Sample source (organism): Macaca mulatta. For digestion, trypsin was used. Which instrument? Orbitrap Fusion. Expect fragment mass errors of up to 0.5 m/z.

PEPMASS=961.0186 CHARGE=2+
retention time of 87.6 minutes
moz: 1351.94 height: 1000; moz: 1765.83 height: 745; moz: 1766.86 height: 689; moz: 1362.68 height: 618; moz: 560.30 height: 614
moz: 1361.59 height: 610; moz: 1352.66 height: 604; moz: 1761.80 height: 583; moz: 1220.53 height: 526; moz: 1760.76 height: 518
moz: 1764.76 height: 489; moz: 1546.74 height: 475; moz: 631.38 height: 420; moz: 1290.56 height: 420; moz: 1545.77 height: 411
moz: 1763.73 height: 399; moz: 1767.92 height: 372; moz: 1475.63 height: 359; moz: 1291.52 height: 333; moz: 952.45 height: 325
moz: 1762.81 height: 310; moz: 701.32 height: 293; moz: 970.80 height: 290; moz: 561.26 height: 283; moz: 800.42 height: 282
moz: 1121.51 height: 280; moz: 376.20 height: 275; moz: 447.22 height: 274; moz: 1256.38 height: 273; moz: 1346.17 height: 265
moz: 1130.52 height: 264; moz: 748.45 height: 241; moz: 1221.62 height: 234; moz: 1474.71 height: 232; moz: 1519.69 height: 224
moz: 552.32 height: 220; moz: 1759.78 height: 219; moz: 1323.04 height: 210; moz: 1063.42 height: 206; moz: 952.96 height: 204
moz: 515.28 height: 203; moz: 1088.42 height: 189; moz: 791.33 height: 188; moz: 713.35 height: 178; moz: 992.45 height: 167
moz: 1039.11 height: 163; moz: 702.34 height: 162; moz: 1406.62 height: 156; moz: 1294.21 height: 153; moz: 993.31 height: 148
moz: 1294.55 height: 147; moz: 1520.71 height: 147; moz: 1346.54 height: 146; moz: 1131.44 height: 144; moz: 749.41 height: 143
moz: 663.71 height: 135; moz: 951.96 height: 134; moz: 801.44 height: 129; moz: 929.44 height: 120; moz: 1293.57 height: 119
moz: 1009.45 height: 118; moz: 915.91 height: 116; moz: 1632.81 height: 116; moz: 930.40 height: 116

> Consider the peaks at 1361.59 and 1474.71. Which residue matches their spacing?
Measured gap 113.12 versus residue mass 113.08: a match to leucine or isoleucine (L/I).

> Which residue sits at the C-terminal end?
R, that is, arginine.

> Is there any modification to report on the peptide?
Yes, list a TMTpro tag on the N-terminus and carbamidomethylation on C5.

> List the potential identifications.
[TMTpro]-AALAC[Carbamidomethyl]SNEVWILNR
Estimated probability: 99%
Other candidates: none

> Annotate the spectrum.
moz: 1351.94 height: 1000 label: ?; moz: 1765.83 height: 745 label: ?; moz: 1766.86 height: 689 label: ?; moz: 1362.68 height: 618 label: y11 iso1; moz: 560.30 height: 614 label: b3
moz: 1361.59 height: 610 label: y11; moz: 1352.66 height: 604 label: ?; moz: 1761.80 height: 583 label: ?; moz: 1220.53 height: 526 label: b9; moz: 1760.76 height: 518 label: ?
moz: 1764.76 height: 489 label: ?; moz: 1546.74 height: 475 label: y13 iso1; moz: 631.38 height: 420 label: b4; moz: 1290.56 height: 420 label: y10; moz: 1545.77 height: 411 label: y13
moz: 1763.73 height: 399 label: ?; moz: 1767.92 height: 372 label: ?; moz: 1475.63 height: 359 label: ?; moz: 1291.52 height: 333 label: y10 iso1; moz: 952.45 height: 325 label: ?
moz: 1762.81 height: 310 label: ?; moz: 701.32 height: 293 label: y5; moz: 970.80 height: 290 label: ?; moz: 561.26 height: 283 label: b3 iso1; moz: 800.42 height: 282 label: y6
moz: 1121.51 height: 280 label: b8; moz: 376.20 height: 275 label: b1; moz: 447.22 height: 274 label: b2; moz: 1256.38 height: 273 label: ?; moz: 1346.17 height: 265 label: ?
moz: 1130.52 height: 264 label: y9; moz: 748.45 height: 241 label: ?; moz: 1221.62 height: 234 label: b9 iso1; moz: 1474.71 height: 232 label: y12; moz: 1519.69 height: 224 label: b11
moz: 552.32 height: 220 label: ?; moz: 1759.78 height: 219 label: ?; moz: 1323.04 height: 210 label: ?; moz: 1063.42 height: 206 label: ?; moz: 952.96 height: 204 label: ?
moz: 515.28 height: 203 label: y4; moz: 1088.42 height: 189 label: ?; moz: 791.33 height: 188 label: b5; moz: 713.35 height: 178 label: ?; moz: 992.45 height: 167 label: b7
moz: 1039.11 height: 163 label: ?; moz: 702.34 height: 162 label: y5 iso1; moz: 1406.62 height: 156 label: b10; moz: 1294.21 height: 153 label: ?; moz: 993.31 height: 148 label: ?
moz: 1294.55 height: 147 label: ?; moz: 1520.71 height: 147 label: b11 iso1; moz: 1346.54 height: 146 label: ?; moz: 1131.44 height: 144 label: y9 iso1; moz: 749.41 height: 143 label: ?
moz: 663.71 height: 135 label: ?; moz: 951.96 height: 134 label: prec-H2O++; moz: 801.44 height: 129 label: y6 iso1; moz: 929.44 height: 120 label: y7; moz: 1293.57 height: 119 label: ?
moz: 1009.45 height: 118 label: ?; moz: 915.91 height: 116 label: ?; moz: 1632.81 height: 116 label: b12; moz: 930.40 height: 116 label: ?

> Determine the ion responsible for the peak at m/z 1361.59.
The ion observed at m/z 1361.59 is y11. It represents the last 11 residues (ACSNEVWILNR), charge 1+.

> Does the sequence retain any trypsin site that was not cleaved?
None were missed.

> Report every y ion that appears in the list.
y4, y5, y6, y7, y9, y10, y11, y12 and y13.

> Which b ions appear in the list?
b1, b2, b3, b4, b5, b7, b8, b9, b10, b11 and b12.